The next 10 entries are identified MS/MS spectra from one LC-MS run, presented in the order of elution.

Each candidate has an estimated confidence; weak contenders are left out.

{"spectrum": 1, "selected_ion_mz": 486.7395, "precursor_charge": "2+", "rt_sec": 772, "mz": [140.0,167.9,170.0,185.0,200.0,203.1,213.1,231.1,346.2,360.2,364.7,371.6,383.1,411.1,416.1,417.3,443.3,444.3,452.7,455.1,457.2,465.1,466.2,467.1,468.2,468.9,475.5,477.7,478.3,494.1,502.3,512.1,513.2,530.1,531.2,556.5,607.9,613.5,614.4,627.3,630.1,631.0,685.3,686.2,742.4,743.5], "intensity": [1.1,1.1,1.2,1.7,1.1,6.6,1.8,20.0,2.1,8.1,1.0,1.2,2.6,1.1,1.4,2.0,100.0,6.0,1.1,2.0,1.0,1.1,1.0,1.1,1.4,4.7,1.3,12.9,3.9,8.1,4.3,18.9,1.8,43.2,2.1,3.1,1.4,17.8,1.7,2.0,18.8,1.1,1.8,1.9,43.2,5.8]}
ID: TEEGLPGNR - 99%
Modified residues: none; Share of listed intensity explained: 75%; Bond coverage: 5 of 8; Source protein: 2-methylserine hydroxymethyltransferase (mshmt, A0A4P9CBU7); Measured neutral mass: 971.464 Da
Annotated peaks:
| m/z | ion |
|---|---|
| 346.2 | y3 |
| 443.3 | y4 |
| 556.5 | y5 |
| 613.5 | y6 |
| 742.4 | y7 |
| 231.1 | b2 |
| 360.2 | b3 |
| 530.1 | b5 |
| 203.1 | a2 |
| 502.3 | a5 |
| 477.7 | p-H2O²⁺ |
| 444.3 | y4 iso1 |
| 531.2 | b5 iso1 |
| 614.4 | y6 iso1 |
| 743.5 | y7 iso1 |

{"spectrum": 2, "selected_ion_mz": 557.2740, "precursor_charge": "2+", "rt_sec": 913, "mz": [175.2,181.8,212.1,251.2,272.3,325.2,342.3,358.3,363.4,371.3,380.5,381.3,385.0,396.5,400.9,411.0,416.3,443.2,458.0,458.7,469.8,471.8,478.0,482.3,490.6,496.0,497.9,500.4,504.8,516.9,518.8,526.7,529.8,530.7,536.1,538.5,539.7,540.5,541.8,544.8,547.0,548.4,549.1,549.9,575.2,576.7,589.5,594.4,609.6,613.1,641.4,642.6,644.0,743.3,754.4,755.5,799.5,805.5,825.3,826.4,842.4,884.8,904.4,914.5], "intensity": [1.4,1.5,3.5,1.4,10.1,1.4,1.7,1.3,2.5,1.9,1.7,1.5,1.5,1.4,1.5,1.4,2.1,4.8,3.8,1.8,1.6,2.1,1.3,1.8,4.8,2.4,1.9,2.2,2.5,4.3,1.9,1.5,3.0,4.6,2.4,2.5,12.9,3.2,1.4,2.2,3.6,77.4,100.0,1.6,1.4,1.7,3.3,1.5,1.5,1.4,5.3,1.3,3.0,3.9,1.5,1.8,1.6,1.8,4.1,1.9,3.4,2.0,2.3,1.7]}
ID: QADQYHVPR - 95%
Modified residues: none; Share of listed intensity explained: 32%; Bond coverage: 4 of 8; Source protein: Elongation factor G (fusA, A0A4P9C8N5); Measured neutral mass: 1112.533 Da
Annotated peaks:
| m/z | ion |
|---|---|
| 272.3 | y2 |
| 458.0 | y7²⁺ |
| 443.2 | b4 |
| 743.3 | b6 |
| 842.4 | b7 |
| 825.3 | b7-NH3 |
| 548.4 | p-H2O²⁺ |
| 826.4 | b7-NH3 iso1 |

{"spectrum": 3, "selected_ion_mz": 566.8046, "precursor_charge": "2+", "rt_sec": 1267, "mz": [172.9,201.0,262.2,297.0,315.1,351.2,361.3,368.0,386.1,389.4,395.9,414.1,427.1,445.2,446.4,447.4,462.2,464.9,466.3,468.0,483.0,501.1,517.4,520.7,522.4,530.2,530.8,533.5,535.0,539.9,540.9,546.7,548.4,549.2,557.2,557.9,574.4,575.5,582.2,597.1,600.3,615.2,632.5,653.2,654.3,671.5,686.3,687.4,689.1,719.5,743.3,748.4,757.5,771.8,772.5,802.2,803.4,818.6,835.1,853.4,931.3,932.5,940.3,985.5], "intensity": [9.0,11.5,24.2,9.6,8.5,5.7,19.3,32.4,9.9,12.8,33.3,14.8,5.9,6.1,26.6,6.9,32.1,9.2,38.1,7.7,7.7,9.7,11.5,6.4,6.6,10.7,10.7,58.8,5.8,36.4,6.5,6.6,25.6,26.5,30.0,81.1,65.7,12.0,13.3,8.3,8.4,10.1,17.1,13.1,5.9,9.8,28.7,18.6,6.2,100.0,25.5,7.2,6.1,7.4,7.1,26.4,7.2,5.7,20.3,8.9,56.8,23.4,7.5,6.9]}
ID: EANVSVATVSR - 99%
Modified residues: none; Share of listed intensity explained: 38%; Bond coverage: 8 of 10; Source protein: LacI family transcriptional regulator (CPZ25_001705, A0A4V1GLK2); Measured neutral mass: 1131.595 Da
Annotated peaks:
| m/z | ion |
|---|---|
| 262.2 | y2 |
| 361.3 | y3 |
| 462.2 | y4 |
| 533.5 | y5 |
| 632.5 | y6 |
| 719.5 | y7 |
| 818.6 | y8 |
| 201.0 | b2 |
| 315.1 | b3 |
| 414.1 | b4 |
| 501.1 | b5 |
| 600.3 | b6 |
| 671.5 | b7 |
| 445.2 | y4-NH3 |
| 985.5 | y10-H2O |
| 297.0 | b3-H2O |
| 582.2 | b6-H2O |
| 853.4 | b9-H2O |
| 386.1 | a4 |
| 557.9 | p-H2O²⁺ |

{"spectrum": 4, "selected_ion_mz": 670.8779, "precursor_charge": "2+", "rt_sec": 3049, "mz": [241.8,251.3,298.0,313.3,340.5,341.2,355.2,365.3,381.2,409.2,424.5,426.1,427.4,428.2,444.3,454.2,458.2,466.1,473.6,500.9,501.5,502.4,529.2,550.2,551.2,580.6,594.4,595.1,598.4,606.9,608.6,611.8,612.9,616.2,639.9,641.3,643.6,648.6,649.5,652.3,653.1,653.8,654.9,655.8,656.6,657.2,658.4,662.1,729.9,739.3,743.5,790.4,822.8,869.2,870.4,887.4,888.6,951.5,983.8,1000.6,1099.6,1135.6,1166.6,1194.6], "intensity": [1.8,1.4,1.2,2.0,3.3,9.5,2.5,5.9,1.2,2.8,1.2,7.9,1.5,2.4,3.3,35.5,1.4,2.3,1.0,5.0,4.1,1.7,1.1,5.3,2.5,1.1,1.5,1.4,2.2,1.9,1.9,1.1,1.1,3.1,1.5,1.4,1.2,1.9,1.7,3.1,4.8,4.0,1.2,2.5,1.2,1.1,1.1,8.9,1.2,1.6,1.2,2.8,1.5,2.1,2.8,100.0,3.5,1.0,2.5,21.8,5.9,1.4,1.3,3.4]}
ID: GAIVLPNGTGNTVK - 90%
Modified residues: none; Share of listed intensity explained: 64%; Bond coverage: 4 of 13; Source protein: Large ribosomal subunit protein uL1 (rplA, A0A4P9CC81); Measured neutral mass: 1339.741 Da
Annotated peaks:
| m/z | ion |
|---|---|
| 790.4 | y8 |
| 887.4 | y9 |
| 1000.6 | y10 |
| 500.9 | y10²⁺ |
| 1099.6 | y11 |
| 550.2 | y11²⁺ |
| 341.2 | b4 |
| 454.2 | b5 |
| 870.4 | y9-NH3 |
| 313.3 | a4 |
| 662.1 | p-H2O²⁺ |

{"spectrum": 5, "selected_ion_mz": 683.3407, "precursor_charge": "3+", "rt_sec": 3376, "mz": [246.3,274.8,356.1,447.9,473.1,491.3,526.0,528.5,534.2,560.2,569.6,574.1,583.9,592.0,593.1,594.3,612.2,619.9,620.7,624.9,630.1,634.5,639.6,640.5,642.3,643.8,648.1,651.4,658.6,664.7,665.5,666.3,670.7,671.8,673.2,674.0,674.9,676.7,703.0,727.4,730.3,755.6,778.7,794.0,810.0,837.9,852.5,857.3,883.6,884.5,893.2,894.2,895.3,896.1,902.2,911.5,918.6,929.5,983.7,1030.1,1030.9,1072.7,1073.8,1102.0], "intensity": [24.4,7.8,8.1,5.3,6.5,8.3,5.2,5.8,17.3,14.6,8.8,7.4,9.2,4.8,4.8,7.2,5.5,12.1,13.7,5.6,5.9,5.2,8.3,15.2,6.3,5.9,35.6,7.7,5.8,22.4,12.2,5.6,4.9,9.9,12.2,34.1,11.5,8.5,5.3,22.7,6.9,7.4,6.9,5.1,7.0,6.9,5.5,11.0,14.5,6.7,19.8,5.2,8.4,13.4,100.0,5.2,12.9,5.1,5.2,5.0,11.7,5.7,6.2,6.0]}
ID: ERGITISTAHVEYETDAR - 90%
Modified residues: none; Share of listed intensity explained: 38%; Bond coverage: 8 of 17; Source protein: Elongation factor Tu (tuf, A0A2A5TGZ6); Measured neutral mass: 2047.000 Da
Annotated peaks:
| m/z | ion |
|---|---|
| 246.3 | y2 |
| 883.6 | y7 |
| 560.2 | y9²⁺ |
| 569.6 | y15³⁺ |
| 640.5 | y17³⁺ |
| 929.5 | b9 |
| 534.2 | b10²⁺ |
| 648.1 | b12²⁺ |
| 794.0 | b14²⁺ |
| 902.2 | b16²⁺ |
| 911.5 | b9-H2O |
| 893.2 | b16-H2O²⁺ |
| 884.5 | y7 iso1 |

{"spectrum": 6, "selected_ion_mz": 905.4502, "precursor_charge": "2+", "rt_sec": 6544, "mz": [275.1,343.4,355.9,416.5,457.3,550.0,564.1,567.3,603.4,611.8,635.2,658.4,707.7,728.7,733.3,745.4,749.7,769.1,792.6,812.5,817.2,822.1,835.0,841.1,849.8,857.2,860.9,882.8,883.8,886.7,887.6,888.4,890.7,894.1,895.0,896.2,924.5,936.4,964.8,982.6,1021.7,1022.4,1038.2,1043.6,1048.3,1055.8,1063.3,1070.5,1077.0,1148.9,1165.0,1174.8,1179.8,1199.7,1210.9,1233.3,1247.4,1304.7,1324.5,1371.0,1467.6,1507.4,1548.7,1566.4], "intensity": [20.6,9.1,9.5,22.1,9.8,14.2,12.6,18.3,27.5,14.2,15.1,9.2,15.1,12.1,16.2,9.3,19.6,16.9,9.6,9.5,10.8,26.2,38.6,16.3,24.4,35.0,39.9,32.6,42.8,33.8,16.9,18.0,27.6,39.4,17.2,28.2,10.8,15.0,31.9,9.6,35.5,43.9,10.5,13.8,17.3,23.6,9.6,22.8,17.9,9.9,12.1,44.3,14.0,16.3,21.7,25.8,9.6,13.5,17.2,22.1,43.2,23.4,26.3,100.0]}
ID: GSSTTELIFEDC[+71.0371]IVPK - 90%
Modified residues: propionamide on C12; Share of listed intensity explained: 12%; Bond coverage: 5 of 15; Source protein: Acyl-CoA dehydrogenase (CPZ25_015210, A0A4P9CAK9); Measured neutral mass: 1808.886 Da
Annotated peaks:
| m/z | ion |
|---|---|
| 745.4 | y6 |
| 1021.7 | y8 |
| 1247.4 | y10 |
| 936.4 | b9 |
| 1467.6 | b13 |
| 1548.7 | b14-H2O |
| 896.2 | p-H2O²⁺ |

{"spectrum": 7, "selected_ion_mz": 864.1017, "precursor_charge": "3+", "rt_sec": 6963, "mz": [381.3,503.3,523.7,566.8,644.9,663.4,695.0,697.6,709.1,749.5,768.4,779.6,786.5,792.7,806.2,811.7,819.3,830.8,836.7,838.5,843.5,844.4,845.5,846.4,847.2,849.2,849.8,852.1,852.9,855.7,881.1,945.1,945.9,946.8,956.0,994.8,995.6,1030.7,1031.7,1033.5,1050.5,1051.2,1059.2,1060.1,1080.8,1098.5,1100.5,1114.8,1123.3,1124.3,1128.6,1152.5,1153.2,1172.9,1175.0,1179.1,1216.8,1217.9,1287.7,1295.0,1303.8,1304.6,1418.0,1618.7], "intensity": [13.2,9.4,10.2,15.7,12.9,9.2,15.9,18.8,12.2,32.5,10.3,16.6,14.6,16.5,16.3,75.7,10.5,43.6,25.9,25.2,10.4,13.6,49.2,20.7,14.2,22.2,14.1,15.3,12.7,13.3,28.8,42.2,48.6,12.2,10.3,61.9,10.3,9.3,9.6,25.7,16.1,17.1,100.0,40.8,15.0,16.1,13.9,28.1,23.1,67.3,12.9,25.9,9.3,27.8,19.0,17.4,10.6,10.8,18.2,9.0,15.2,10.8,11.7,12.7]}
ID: TGGEEEVEAMKAALEAEGKEVLATK - 90%
Modified residues: none; Share of listed intensity explained: 41%; Bond coverage: 12 of 24; Source protein: 5,10-methylenetetrahydrofolate reductase (CPZ25_011930, A0A4P9C970); Measured neutral mass: 2589.283 Da
Annotated peaks:
| m/z | ion |
|---|---|
| 845.5 | y8 |
| 1287.7 | y12 |
| 779.6 | y15²⁺ |
| 945.1 | y18²⁺ |
| 994.8 | y19²⁺ |
| 1059.2 | y20²⁺ |
| 749.5 | y21³⁺ |
| 792.7 | y22³⁺ |
| 1216.8 | y23²⁺ |
| 811.7 | y23³⁺ |
| 830.8 | y24³⁺ |
| 1033.5 | b10 |
| 1303.8 | b13 |
| 709.1 | b14²⁺ |
| 1030.7 | b20²⁺ |
| 1114.8 | y21-H2O²⁺ |
| 846.4 | y8 iso1 |

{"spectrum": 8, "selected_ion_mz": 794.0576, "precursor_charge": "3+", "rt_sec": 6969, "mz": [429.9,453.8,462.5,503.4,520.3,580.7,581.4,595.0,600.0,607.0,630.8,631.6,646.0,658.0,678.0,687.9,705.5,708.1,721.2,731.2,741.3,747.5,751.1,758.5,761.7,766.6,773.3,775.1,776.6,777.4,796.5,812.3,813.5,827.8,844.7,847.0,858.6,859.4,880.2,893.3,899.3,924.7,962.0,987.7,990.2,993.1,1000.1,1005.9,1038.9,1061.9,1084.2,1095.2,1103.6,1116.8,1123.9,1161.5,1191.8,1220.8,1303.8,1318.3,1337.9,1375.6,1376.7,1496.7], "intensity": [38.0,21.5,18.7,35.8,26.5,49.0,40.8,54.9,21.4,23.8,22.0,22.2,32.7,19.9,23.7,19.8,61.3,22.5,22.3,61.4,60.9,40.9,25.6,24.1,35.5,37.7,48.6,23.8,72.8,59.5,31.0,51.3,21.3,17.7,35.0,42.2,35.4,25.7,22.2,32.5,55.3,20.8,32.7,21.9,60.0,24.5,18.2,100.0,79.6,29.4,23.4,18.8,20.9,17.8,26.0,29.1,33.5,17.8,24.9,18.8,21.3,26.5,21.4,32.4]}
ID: AALEDGTVAAYVVDFPNEETLR - 90%
Modified residues: none; Share of listed intensity explained: 16%; Bond coverage: 4 of 21; Source protein: D-3-phosphoglycerate dehydrogenase (CPZ25_016590, A0A4P9CDB3); Measured neutral mass: 2379.151 Da
Annotated peaks:
| m/z | ion |
|---|---|
| 761.7 | y6 |
| 858.6 | y7 |
| 429.9 | y7²⁺ |
| 1005.9 | y8 |
| 503.4 | y8²⁺ |
| 777.4 | y13²⁺ |
| 987.7 | y8-H2O or b19-H2O²⁺ |
| 1103.6 | b21²⁺ or y9-NH3 |

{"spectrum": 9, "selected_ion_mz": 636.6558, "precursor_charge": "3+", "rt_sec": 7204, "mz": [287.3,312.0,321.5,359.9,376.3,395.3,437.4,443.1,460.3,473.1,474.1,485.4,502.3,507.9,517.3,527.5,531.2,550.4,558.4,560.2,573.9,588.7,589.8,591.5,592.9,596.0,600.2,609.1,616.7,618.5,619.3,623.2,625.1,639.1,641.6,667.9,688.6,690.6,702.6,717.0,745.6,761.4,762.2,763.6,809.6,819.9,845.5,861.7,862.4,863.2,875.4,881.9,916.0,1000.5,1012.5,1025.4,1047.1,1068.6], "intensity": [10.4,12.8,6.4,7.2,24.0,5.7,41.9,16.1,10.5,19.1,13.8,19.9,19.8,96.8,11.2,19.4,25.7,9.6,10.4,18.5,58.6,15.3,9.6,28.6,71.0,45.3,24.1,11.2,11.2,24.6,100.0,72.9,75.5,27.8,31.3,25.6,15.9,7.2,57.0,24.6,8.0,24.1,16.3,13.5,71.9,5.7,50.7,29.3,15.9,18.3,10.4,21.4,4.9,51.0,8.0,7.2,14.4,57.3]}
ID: LSAEDFVVTALNDGSLEK - 90%
Modified residues: none; Share of listed intensity explained: 13%; Bond coverage: 4 of 17; Source protein: inorganic diphosphatase (CPZ25_018565, A0A4P9CE84); Measured neutral mass: 1906.946 Da
Annotated peaks:
| m/z | ion |
|---|---|
| 875.4 | y8 |
| 623.2 | y12²⁺ |
| 517.3 | b10²⁺ |
| 717.0 | b14²⁺ |
| 881.9 | b17²⁺ |
| 573.9 | y11²⁺ or b11²⁺ |

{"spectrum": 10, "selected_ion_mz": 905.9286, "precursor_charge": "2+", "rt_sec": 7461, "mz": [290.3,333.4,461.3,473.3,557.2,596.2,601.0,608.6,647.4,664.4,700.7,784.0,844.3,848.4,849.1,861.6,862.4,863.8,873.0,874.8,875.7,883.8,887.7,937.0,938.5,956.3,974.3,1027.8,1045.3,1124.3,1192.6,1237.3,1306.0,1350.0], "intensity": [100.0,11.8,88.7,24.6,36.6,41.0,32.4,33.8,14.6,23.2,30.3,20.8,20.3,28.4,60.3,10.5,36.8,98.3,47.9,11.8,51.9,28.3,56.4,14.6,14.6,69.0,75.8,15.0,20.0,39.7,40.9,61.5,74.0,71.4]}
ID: DMMGAIFATDALLGNDR - 99%
Modified residues: none; Share of listed intensity explained: 39%; Bond coverage: 9 of 16; Source protein: Methyltetrahydrofolate cobalamin methyltransferase (CPZ25_011950, A0A4P9C8U9); Measured neutral mass: 1809.843 Da
Annotated peaks:
| m/z | ion |
|---|---|
| 290.3 | y2 |
| 461.3 | y4 |
| 873.0 | y8 |
| 974.3 | y9 |
| 1045.3 | y10 |
| 1192.6 | y11 |
| 848.4 | y16²⁺ |
| 938.5 | b9 |
| 1124.3 | b11 |
| 1237.3 | b12 |
| 601.0 | b6-H2O |

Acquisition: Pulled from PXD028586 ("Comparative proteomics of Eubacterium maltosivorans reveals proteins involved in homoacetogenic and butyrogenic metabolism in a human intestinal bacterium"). Sample origin: Eubacterium maltosivorans. Sample conditions: material: cells; time: late exponential phase. Protein digestion was performed with trypsin. Instrument: LTQ Orbitrap; fragmentation: CID. Fragments were measured at unit resolution, so match them within 0.5 m/z.